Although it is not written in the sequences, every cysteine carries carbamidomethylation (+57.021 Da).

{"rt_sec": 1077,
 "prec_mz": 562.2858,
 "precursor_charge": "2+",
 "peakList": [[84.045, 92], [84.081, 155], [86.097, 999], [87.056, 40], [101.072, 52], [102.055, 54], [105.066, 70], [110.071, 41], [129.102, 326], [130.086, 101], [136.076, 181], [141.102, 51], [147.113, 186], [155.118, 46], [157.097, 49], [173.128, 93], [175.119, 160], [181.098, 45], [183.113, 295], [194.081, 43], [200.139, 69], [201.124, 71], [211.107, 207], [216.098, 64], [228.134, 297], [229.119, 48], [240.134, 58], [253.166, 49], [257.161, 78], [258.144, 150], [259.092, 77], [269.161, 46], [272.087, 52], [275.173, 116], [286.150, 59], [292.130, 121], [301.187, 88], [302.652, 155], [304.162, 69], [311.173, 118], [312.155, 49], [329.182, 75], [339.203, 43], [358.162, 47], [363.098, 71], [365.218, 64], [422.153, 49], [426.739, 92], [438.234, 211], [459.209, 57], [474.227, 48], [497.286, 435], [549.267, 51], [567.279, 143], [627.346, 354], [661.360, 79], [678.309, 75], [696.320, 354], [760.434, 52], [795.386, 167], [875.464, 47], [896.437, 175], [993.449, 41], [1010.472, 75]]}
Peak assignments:
  147.11 y1 +K
  275.17 y2 +Q
  438.23 y3 +Y
  567.28 y4 +E
  696.32 y5 +E
  795.39 y6 +V
  896.44 y7 +T
  1010.47 y8 +N
  228.13 b2 +LN
  329.18 b3 +T
  129.10 y1-H2O
  130.09 y1-NH3
  257.16 y2-H2O
  258.14 y2-NH3
  549.27 y4-H2O
  678.31 y5-H2O
  993.45 y8-NH3
  211.11 b2-NH3
  311.17 b3-H2O
  312.16 b3-NH3
  200.14 a2
  301.19 a3
  173.13 internal-TV-CO
  183.11 internal-TV-H2O
  201.12 internal-TV
  216.10 internal-NT
  229.12 internal-VE
  259.09 internal-EE
  292.13 internal-YQ
  358.16 internal-VEE
  422.15 internal-EEY
  459.21 internal-TVEE
  84.05 Imm-E-H2O
  84.08 Imm-K-NH3
  86.10 Imm-L/I
  87.06 Imm-N
  101.07 Imm-Q
  102.06 Imm-E
  136.08 Imm-Y
Best hit: LNTVEEYQK [secure]
Chemical formula: C49H78N12O18
Share of listed intensity explained: 71%
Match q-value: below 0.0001
From protein: T-complex protein 1 subunit eta (EmuJ_000576700, A0A068Y841)
Protein positions: 257-265
Species: Echinococcus multilocularis
Precursor neutral mass: 1122.557 Da
Likely interfering peptide: SCDVSLTGQR [z=2] - y1 175.12, b3 363.10, y6 661.36, y7 760.43, y8 875.46

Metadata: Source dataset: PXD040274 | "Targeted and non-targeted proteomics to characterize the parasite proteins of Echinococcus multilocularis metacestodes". Sample source (organism): Echinococcus multilocularis. Recorded for this sample: material: metacestode vesicle tissue; method: nanoLC C18, Q Exactive, data-dependent label-free. Cleavage enzyme: trypsin. The peptide ions were fragmented by HCD.